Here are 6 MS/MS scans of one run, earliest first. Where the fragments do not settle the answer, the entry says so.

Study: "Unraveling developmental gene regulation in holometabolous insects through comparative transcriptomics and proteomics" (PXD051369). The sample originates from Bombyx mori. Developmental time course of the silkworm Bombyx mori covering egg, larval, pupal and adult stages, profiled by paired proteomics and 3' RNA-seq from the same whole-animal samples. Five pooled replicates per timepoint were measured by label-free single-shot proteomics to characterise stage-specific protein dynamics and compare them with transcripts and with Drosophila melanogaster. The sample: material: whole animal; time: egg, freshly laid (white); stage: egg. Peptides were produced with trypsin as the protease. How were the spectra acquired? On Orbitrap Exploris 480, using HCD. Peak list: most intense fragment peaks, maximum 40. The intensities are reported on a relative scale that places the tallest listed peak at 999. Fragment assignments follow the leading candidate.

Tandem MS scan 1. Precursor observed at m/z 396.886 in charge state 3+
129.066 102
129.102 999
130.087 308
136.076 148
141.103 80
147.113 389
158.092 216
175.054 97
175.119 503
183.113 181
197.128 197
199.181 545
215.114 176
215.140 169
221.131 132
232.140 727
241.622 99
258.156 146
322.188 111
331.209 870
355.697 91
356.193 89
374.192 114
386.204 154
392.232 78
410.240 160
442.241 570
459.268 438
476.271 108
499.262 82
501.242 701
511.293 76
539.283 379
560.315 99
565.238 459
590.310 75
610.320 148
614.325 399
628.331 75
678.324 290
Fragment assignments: 175.119 [y1 +R] | 232.140 [y2 +G] | 331.209 [y3 +V] | 459.268 [y4 +Q] | 560.315 [y5 +T] | 628.331 [b6] | 158.092 [y1-NH3] | 215.114 [y2-NH3] | 442.241 [y4-NH3] | 614.325 [y6-NH3] | 410.240 [b4-H2O] | 539.283 [b5-H2O] | 610.320 [b6-H2O] | 215.140 [a2] | 386.204 [internal KGEA]
Interpretation: EIKGEATQVGR picked at isotope +1
Probability: 99%
Mods: none
Intensity explained: 47%
Order not fixed by the main ion series: E1-A6

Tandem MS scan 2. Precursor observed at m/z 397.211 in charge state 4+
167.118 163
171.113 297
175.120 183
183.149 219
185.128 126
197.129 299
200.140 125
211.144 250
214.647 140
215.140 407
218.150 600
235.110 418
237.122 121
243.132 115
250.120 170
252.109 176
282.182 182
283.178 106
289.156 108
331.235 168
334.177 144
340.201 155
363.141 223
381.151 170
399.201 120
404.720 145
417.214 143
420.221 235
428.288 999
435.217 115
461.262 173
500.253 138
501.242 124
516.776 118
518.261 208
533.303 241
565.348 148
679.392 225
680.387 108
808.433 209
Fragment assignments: 218.150 [y2 +AK] | 331.235 [y3 +L] | 428.288 [y4 +P] | 214.647 [y4²⁺] | 565.348 [y5 +H] | 283.178 [y5²⁺] | 679.392 [y6 +N] | 340.201 [y6²⁺] | 808.433 [y7 +E] | 404.720 [y7²⁺] | 461.262 [y8²⁺ +L] | 171.113 [b1 +(+42.01)-K] | 334.177 [b2 +Y] | 200.140 [y2-H2O] | 516.776 [y9-H2O²⁺] | 417.214 [b3-H2O] | 518.261 [b4-H2O] | 183.149 [internal PL-CO] | 185.128 [internal LA] | 211.144 [internal PL] | 215.140 [internal EL-CO] | 243.132 [internal EL] | 252.109 [internal NH] | 282.182 [internal PLA] | 363.141 [internal ENH-H2O] | 381.151 [internal ENH]
Interpretation: (+42.01)-KYTTELENHPLAK
Probability: 90%
Mods: acetylation on the N-terminus
Intensity explained: 70%
Order not fixed by the main ion series: T3-E5, A12-K13

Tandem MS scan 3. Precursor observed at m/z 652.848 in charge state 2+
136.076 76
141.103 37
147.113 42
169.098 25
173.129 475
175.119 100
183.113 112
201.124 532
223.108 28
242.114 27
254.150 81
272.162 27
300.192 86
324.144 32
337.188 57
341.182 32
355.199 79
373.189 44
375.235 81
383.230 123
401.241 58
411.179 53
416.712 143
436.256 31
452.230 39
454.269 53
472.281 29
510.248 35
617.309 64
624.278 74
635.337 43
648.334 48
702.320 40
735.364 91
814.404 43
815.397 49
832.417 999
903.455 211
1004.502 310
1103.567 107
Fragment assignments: 175.119 [y1 +R] | 375.235 [y3 +VT] | 648.334 [y6 +GTD] | 735.364 [y7 +S] | 832.417 [y8 +P] | 416.712 [y8²⁺] | 903.455 [y9 +A] | 452.230 [y9²⁺] | 1004.502 [y10 +T] | 1103.567 [y11 +V] | 201.124 [b2 +SI] | 300.192 [b3 +V] | 401.241 [b4 +T] | 472.281 [b5 +A] | 814.404 [y8-H2O] | 815.397 [y8-NH3] | 183.113 [b2-H2O] | 383.230 [b4-H2O] | 454.269 [b5-H2O] | 173.129 [a2] | 141.103 [internal AP-CO] | 169.098 [internal AP] | 242.114 [internal PSG] | 254.150 [internal VTA-H2O] | 272.162 [internal VTA]
Interpretation: SIVTAPSGTDVTR picked at isotope +1
Probability: 99%
Mods: none
Intensity explained: 84%
Protein: Uncharacterized protein (A0A8R2QZV4)
Order not fixed by the main ion series: S1-I2, G8-D10, V11-T12

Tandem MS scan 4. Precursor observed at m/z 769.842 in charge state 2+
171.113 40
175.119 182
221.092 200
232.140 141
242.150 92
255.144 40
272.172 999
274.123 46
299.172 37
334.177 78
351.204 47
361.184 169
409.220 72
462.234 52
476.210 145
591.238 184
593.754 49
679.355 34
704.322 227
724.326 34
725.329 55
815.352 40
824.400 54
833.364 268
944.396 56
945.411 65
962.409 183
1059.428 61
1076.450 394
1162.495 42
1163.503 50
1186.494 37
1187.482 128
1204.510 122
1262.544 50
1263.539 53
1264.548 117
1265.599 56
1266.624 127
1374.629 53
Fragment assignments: 175.119 [y1 +R] | 232.140 [y2 +G] | 361.184 [y3 +E] | 476.210 [y4 +D] | 591.238 [y5 +D] | 704.322 [y6 +L] | 833.364 [y7 +E] | 962.409 [y8 +E] | 1076.450 [y9 +N] | 1204.510 [y10 +Q] | 221.092 [b2 +YG] | 334.177 [b3 +L] | 462.234 [b4 +Q] | 815.352 [y7-H2O] | 944.396 [y8-H2O] | 1059.428 [y9-NH3] | 1186.494 [y10-H2O] | 1187.482 [y10-NH3] | 593.754 [y10-H2O²⁺] | 171.113 [internal GL] | 242.150 [internal LQ] | 299.172 [internal GLQ]
Interpretation: YGLQNEELDDEGR picked at isotope +1
Probability: 99%
Mods: none
Intensity explained: 59%
Protein: DNA-(apurinic or apyrimidinic site) endonuclease (101739740, A0A8R1WKP2)
Order not fixed by the main ion series: Y1-G2

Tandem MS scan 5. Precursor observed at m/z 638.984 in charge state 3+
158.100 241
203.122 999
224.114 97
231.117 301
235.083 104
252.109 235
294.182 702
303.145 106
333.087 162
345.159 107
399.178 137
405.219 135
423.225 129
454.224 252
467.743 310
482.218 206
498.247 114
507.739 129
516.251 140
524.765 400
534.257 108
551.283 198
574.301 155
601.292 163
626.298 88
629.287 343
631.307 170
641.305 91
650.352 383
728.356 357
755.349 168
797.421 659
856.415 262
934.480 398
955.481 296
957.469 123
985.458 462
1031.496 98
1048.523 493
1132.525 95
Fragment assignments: 955.481 [y8] | 333.087 [b3 +C(+57.02)GD] | 957.469 [precursor²⁺]
Interpretation: C(+57.02)GDLNSALKPNC(+57.02)PAQLR picked at isotope +1
Probability: 55%
Alternative assignments: none of these (prob. 45%)

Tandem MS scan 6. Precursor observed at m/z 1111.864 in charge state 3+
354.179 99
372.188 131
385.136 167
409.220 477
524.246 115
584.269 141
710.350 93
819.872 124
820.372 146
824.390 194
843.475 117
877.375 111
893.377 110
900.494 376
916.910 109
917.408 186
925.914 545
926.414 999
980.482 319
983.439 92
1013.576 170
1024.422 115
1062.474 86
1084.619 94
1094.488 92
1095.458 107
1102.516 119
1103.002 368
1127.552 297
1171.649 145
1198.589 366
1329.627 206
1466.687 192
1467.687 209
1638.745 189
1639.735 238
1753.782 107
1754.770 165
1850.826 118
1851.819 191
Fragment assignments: 843.475 [y7] | 900.494 [y8 +G] | 1013.576 [y9 +I] | 1084.619 [y10 +A] | 1171.649 [y11 +S] | 1127.552 [y21-H2O²⁺]
Interpretation: EVDPLVYNMSHEDPGDVTYSAIGGLQEQIR picked at isotope +1
Probability: 55%
Alternative assignments: none of these (prob. 45%)